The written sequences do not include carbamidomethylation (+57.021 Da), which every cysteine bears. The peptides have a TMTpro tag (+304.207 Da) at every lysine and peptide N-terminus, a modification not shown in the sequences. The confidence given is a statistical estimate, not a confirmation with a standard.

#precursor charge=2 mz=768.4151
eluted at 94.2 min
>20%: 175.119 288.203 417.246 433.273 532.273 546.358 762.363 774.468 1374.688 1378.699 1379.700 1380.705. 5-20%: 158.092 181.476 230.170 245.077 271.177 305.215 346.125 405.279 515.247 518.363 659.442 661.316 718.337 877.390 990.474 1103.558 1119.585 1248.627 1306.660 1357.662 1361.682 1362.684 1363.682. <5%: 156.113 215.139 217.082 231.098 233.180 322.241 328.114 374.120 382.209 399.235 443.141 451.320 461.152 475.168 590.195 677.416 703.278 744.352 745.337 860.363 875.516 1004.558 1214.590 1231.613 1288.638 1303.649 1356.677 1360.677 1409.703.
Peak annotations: 158.092: y1-NH3 | 175.119: y1 | 217.082: internal DT | 231.098: internal TE | 245.077: internal ED | 271.177: y2-NH3 | 288.203: y2 | 305.215: intact tag | 328.114: internal DTE-H2O | 346.125: internal DTE | 374.120: internal EDE | 399.235: y3-H2O | 405.279: a1 | 417.246: y3 | 433.273: b1 | 461.152: internal DTED | 475.168: internal TEDE | 515.247: y4-NH3 | 518.363: a2 | 532.273: y4 | 546.358: b2 | 659.442: b3 | 661.316: y5 | 744.352: y6-H2O | 745.337: y6-NH3 | 762.363: y6 | 774.468: b4 | 860.363: y7-NH3 | 875.516: b5 | 877.390: y7 | 990.474: y8 | 1004.558: b6 | 1103.558: y9 | 1119.585: b7 | 1248.627: b8
ID: QILDTEDELR
Confidence in the match: 99%
Formula: C59[13C]7H111N15[15N]2O24
Error: -0.5 ppm
Intensity explained: 66%
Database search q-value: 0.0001
From protein: Dual specificity calcium/calmodulin-dependent 3',5'-cyclic nucleotide phosphodiesterase 1B (Pde1b, Q01065)
Location: 76-85
Protein's organism: Mus musculus
Order not fixed by the main ion series: none

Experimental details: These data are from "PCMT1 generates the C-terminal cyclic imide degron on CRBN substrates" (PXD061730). Species listed for the study: Homo sapiens and Mus musculus. The sample: run type: fraction series; material: hippocampus; tmt channels: wild type and Crbn knockout mice (4 each); fraction: 7. The protease used was trypsin. Acquisition: HCD on Orbitrap Eclipse.